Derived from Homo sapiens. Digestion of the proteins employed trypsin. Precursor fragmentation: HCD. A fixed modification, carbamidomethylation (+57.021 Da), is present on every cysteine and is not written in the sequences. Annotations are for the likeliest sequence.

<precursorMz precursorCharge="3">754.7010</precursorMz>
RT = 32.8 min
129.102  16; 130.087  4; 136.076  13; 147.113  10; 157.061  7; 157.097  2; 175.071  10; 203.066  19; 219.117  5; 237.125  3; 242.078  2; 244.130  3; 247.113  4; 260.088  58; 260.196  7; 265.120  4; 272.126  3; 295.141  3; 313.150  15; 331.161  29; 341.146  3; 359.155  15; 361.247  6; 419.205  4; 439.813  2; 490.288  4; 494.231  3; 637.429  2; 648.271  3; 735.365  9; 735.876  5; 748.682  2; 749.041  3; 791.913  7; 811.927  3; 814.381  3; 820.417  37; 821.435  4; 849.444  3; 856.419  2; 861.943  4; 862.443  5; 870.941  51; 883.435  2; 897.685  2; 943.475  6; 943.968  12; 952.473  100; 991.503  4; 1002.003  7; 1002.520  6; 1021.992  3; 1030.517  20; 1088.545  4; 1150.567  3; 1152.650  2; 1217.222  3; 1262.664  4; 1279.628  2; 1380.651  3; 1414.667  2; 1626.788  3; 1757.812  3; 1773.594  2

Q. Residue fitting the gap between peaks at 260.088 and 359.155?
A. gap=99.067; residue=valine (V); residue mass=99.068

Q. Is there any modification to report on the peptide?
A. No, there is none to report.

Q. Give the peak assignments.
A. 129.102 [y1-H2O], 130.087 [y1-NH3], 136.076 [imm Y], 147.113 [y1], 157.097 [int. GV], 175.071 [a2], 203.066 [b2], 237.125 [int. YT-CO], 242.078 [b3-H2O], 260.088 [b3], 260.196 [y2], 265.120 [int. YT], 272.126 [int. DGV], 331.161 [a4], 341.146 [b4-H2O], 359.155 [b4], 361.247 [y3], 490.288 [y4], 735.365 [y12^2], 791.913 [y13^2], 820.417 [y14^2], 861.943 [y15-H2O^2], 862.443 [y15-H2O^2 M+1], 870.941 [y15^2], 883.435 [y7], 943.475 [y16-H2O^2], 943.968 [y16-NH3^2], 952.473 [y16^2], 1002.003 [y17^2], 1030.517 [y18^2]

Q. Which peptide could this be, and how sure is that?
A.
  SDGVYTGLSTRNQETYETLK	firm

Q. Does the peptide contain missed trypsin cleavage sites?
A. Yes: after R11 (1 in all).

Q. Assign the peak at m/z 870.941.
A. m/z: 870.941 | Ion: y15^2 | Description: the last 15 residues (TGLSTRNQETYETLK), charge 2+

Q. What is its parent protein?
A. High affinity immunoglobulin epsilon receptor subunit gamma (FCER1G, P30273), residues 61 to 80.